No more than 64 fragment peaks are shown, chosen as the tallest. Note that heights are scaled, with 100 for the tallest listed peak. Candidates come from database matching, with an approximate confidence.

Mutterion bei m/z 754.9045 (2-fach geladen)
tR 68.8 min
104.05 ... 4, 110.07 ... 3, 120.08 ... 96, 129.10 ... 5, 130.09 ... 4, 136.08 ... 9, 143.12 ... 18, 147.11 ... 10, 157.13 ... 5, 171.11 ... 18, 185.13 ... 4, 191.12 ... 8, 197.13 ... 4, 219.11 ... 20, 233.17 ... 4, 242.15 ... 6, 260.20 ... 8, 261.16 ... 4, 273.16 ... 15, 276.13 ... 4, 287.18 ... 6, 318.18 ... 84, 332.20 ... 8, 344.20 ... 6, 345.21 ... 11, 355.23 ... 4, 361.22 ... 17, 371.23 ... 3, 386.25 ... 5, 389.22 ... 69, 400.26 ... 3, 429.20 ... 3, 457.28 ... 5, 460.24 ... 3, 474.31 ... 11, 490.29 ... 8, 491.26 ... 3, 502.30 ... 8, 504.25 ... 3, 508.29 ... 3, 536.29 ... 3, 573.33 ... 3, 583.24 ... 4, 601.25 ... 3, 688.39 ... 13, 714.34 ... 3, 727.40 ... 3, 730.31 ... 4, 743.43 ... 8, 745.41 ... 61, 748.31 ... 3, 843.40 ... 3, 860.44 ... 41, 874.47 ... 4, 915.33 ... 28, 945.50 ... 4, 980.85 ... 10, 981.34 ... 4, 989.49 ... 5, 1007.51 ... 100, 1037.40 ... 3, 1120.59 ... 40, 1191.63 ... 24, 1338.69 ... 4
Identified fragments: y1 147.11, y2 260.20, y4 490.29, y6 688.39, y7 745.41, y8 860.44, y9 1007.51, y11 1191.63, y12 1338.69, b2 171.11, b3 318.18, b4 389.22, b5 502.30, y1-H2O 129.10, y1-NH3 130.09, y3-H2O 371.23, y5-H2O 573.33, y7-H2O 727.40, y9-H2O 989.49, a2 143.12, a4 361.22, a5 474.31, internal-AI-CO 157.13, internal-AI 185.13, internal-FA-CO 191.12, internal-FA 219.11, internal-LF-CO 233.17, internal-LF 261.16, internal-LFA 332.20, internal-PTTE 429.20, immonium F 120.08
Possible sequences:
1. GLFAIFDGPTTELK	very high, 99%
Formula: C71H109N15O21
Error: +1.5 ppm
Bond coverage: 10 of 13
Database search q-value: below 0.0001
Observed mass: 1507.794 Da

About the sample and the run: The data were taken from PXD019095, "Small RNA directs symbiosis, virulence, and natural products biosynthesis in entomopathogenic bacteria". Sampled organism(s): Photorhabdus laumondii. enzyme=trypsin. For these measurements the instrument was Q Exactive.